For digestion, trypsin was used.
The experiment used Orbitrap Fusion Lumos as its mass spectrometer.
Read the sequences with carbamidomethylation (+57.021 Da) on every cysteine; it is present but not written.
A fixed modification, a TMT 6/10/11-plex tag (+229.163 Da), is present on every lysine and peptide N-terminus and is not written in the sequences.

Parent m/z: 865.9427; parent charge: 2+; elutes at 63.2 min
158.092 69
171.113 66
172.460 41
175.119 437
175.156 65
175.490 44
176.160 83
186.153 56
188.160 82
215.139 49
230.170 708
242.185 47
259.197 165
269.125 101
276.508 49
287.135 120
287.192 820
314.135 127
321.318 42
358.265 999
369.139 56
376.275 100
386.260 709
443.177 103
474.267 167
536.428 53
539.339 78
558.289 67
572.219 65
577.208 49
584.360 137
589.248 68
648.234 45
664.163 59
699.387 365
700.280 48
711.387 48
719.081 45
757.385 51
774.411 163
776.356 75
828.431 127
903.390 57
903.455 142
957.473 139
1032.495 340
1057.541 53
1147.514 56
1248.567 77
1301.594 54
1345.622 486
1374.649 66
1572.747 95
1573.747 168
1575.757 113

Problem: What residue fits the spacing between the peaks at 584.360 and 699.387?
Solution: The observed gap, 115.027, agrees with the residue mass of aspartate (D), 115.027.

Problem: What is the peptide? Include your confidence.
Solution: GVPTDEEQATGLER
Confidence: almost certain, 99%
Other contenders: -

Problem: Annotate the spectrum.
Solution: 158.092 [y1-NH3]; 171.113 [int GL]; 175.119 [y1]; 230.170 [tag ion]; 259.197 [a1]; 287.135 [y2-NH3]; 287.192 [b1]; 314.135 [int PTD]; 358.265 [a2]; 386.260 [b2]; 443.177 [int PTDE]; 474.267 [y4]; 558.289 [y5-NH3]; 572.219 [int PTDEE]; 584.360 [b4]; 699.387 [b5]; 700.280 [int PTDEEQ]; 757.385 [y7-NH3]; 774.411 [y7]; 828.431 [b6]; 903.455 [y8]; 957.473 [b7]; 1032.495 [y9]; 1147.514 [y10]; 1248.567 [y11]; 1345.622 [y12]

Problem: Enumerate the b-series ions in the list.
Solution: b1, b2, b4, b5, b6 and b7.